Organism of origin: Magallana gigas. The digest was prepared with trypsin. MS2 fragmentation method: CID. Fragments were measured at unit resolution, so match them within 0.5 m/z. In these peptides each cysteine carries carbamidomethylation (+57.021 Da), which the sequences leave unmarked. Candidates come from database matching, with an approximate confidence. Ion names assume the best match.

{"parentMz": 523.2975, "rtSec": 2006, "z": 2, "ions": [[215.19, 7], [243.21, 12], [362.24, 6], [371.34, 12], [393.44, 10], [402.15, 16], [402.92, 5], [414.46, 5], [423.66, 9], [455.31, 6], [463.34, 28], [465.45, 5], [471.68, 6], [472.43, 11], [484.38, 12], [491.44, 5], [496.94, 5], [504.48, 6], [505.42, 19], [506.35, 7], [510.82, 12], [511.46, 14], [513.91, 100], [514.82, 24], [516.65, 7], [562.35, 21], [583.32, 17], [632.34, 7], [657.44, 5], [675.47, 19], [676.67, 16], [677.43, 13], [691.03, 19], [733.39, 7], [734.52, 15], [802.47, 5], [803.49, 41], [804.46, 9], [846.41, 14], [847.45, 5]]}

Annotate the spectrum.
215.19 (a2) | 243.21 (b2) | 362.24 (y3) | 371.34 (b3) | 393.44 (y7-H2O^2) | 463.34 (y4) | 484.38 (b4) | 513.91 (p-H2O^2) | 562.35 (y5) | 583.32 (b5) | 657.44 (y6-H2O) | 675.47 (y6) | 803.49 (y7) | 804.46 (y7 M+1)

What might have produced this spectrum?
- IEQLVTQSK (99%)

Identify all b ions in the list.
b2, b3, b4 and b5.

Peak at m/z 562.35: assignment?
m/z 562.35 is y5: the last 5 residues (VTQSK), charge 1+.